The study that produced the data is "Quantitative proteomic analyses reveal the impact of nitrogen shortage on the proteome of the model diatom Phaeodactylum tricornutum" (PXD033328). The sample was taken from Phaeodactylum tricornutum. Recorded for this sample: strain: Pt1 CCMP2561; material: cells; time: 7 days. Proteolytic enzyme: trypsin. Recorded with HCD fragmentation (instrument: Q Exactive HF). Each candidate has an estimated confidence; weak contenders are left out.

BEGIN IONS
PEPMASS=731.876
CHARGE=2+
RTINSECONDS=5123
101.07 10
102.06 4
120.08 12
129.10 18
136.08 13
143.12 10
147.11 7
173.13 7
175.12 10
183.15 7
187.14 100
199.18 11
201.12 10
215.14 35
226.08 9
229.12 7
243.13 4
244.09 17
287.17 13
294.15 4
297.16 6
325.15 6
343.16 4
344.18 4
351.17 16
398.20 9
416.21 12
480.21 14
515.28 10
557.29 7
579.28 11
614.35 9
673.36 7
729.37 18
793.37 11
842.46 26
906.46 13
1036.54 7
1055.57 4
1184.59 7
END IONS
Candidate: TLENVLDVVEGM(+15.99)K (0.99)
Mods: oxidation on M12 | Molecular formula: C62H107N15O23S | Explained intensity: 74% | Bonds covered: 9 of 12 | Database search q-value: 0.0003 | Source protein: Mitochondria-targeted chaperonin (CPN60_1, B7FQ72) | Position in protein: 206-218 | Organism: Phaeodactylum tricornutum | Measured neutral mass: 1461.737 Da | Order not fixed by the main ion series: T1-L2, N4-V5, D7-V8
Identified fragments:
  147.11 y1
  294.15 y2
  351.17 y3
  480.21 y4
  579.28 y5
  793.37 y7
  906.46 y8
  215.14 b2
  344.18 b3
  557.29 b5
  129.10 y1-H2O
  287.17 y3-CH4SO
  416.21 y4-CH4SO
  515.28 y5-CH4SO
  614.35 y6-CH4SO
  842.46 y8-CH4SO
  1055.57 y10-CH4SO
  187.14 a2
  201.12 int(LD-CO)
  226.08 int(EN-H2O)
  229.12 int(LD)
  243.13 int(LE)
  244.09 int(EN)
  325.15 int(ENV-H2O)
  343.16 int(ENV)
  102.06 Imm-E